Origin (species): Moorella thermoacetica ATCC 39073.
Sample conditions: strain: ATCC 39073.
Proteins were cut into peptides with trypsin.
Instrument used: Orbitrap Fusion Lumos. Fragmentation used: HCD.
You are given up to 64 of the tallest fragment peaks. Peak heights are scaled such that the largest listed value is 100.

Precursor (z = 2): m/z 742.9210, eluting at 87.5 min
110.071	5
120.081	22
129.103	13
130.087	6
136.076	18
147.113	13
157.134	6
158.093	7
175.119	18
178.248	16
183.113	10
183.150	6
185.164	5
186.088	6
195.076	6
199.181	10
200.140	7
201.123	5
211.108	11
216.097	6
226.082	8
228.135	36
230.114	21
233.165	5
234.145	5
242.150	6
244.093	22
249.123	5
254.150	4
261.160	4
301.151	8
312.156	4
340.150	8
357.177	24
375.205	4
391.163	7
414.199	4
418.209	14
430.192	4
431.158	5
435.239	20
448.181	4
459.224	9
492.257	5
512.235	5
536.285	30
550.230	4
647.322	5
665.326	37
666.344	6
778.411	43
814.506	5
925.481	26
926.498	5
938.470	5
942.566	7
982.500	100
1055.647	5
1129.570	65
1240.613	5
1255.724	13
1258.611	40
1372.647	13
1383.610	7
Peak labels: [(147.113, "y1 +K"), (814.506, "y7"), (942.566, "y8 +Q"), (1055.647, "y9 +I"), (1255.724, "y11 +AE"), (230.114, "b2 +TQ"), (301.151, "b3 +A"), (430.192, "b4 +E"), (129.103, "y1-H2O"), (130.087, "y1-NH3")]
Candidate peptides:
  TQAEIQEAIQLIK (prob. 90%)
Monoisotopic mass: 1483.8246 Da; Mass error: +1.9 ppm; Bond coverage: 6 of 12; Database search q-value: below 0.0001; Observed mass: 1483.827 Da; Order taken from the database: T1-Q2, E7-I12
Probable co-eluting peptide: INEFGFIETPYR (2+, m/z 743.37): y1 175.119, b2 228.135, b3 357.177, y4 536.285, y5 665.326, y6 778.411, y7 925.481, y8 982.500, y9 1129.570, y10 1258.611, y11 1372.647